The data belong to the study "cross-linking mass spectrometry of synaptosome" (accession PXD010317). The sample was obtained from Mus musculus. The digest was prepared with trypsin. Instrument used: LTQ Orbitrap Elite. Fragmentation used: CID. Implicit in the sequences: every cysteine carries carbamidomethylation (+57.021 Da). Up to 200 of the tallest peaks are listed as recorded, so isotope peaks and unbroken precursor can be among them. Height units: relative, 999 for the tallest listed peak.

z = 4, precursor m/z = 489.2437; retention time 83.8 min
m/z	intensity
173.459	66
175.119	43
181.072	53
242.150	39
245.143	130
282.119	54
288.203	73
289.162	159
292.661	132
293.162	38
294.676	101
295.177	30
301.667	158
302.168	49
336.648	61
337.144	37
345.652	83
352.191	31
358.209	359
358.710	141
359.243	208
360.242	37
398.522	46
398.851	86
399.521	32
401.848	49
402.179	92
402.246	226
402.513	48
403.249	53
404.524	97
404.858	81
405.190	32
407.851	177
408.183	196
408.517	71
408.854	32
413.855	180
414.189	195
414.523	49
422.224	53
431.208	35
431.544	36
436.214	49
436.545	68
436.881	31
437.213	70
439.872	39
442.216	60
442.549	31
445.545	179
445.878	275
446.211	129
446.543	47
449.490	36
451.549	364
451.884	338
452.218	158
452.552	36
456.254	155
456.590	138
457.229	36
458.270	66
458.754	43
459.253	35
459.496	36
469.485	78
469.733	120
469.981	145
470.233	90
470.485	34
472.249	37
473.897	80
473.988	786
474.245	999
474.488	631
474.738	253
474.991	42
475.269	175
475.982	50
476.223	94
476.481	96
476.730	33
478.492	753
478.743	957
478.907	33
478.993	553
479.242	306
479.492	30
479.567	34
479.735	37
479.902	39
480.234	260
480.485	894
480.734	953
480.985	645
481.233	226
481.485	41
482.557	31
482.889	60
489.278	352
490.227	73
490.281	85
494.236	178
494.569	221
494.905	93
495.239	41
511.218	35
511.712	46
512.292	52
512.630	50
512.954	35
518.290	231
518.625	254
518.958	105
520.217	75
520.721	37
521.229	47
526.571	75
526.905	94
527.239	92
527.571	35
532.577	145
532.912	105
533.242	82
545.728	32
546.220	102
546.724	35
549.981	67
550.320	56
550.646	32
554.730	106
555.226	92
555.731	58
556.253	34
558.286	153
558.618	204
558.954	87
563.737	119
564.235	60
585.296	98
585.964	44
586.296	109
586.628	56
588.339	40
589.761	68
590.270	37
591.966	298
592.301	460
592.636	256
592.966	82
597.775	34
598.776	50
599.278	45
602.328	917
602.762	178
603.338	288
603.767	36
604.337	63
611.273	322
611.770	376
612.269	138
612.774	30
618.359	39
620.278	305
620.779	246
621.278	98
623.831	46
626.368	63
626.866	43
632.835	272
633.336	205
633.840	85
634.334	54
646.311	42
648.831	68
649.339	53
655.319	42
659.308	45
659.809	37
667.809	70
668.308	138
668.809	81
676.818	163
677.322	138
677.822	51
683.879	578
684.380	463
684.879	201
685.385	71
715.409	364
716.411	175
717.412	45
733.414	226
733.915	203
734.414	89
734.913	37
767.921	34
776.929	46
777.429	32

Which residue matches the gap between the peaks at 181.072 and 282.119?
A gap of 101.047 fits threonine (T), residue mass 101.048.

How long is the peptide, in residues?
It contains 17 residues.

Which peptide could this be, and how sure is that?
(carb)-HTPSSHPDHSLLQDALR, 85%

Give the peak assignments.
175.119: y_1, 181.072: b_1, 282.119: b_2, 288.203: y_2, 292.661: y_5-H2O^2, 293.162: y_5-H2O^2 iso1, 301.667: y_5^2, 302.168: y_5^2 iso1, 336.648: b_6-H2O^2, 345.652: b_6^2, 358.209: y_6^2, 358.710: y_6^2 iso1, 359.243: y_3, 413.855: b_11^3, 414.189: b_11^3 iso1, 414.523: b_11^3 iso2, 422.224: y_11^3, 451.549: b_12^3, 451.884: b_12^3 iso1, 452.218: b_12^3 iso2, 452.552: b_12^3 iso3, 456.254: y_4-H2O, 458.270: y_8^2, 494.236: b_13^3, 494.569: b_13^3 iso1, 494.905: b_13^3 iso2, 495.239: b_13^3 iso3, 511.218: b_9-H2O^2, 520.217: b_9^2, 520.721: b_9^2 iso1, 532.577: b_14^3, 532.912: b_14^3 iso1, 533.242: b_14^3 iso2, 554.730: b_10-H2O^2, 555.226: b_10-H2O^2 iso1, 555.731: b_10-H2O^2 iso2, 556.253: b_15^3, 558.286: y_15^3, 558.618: y_15^3 iso1, 558.954: y_15^3 iso2, 563.737: b_10^2, 564.235: b_10^2 iso1, 585.296: y_5-NH3, 591.966: y_16^3, 592.301: y_16^3 iso1, 592.636: y_16^3 iso2, 592.966: y_16^3 iso3, 602.328: y_5, 611.273: b_11-H2O^2, 611.770: b_11-H2O^2 iso1, 612.269: b_11-H2O^2 iso2, 612.774: b_11-H2O^2 iso3, 620.278: b_11^2, 620.779: b_11^2 iso1, 621.278: b_11^2 iso2, 623.831: y_11-H2O^2, 632.835: y_11^2, 633.336: y_11^2 iso1, 633.840: y_11^2 iso2, 667.809: b_12-H2O^2, 676.818: b_12^2, 677.322: b_12^2 iso1, 677.822: b_12^2 iso2, 715.409: y_6, 716.411: y_6 iso1, 717.412: y_6 iso2

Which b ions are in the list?
b1, b2, b6, b9, b10, b11, b12, b13, b14 and b15.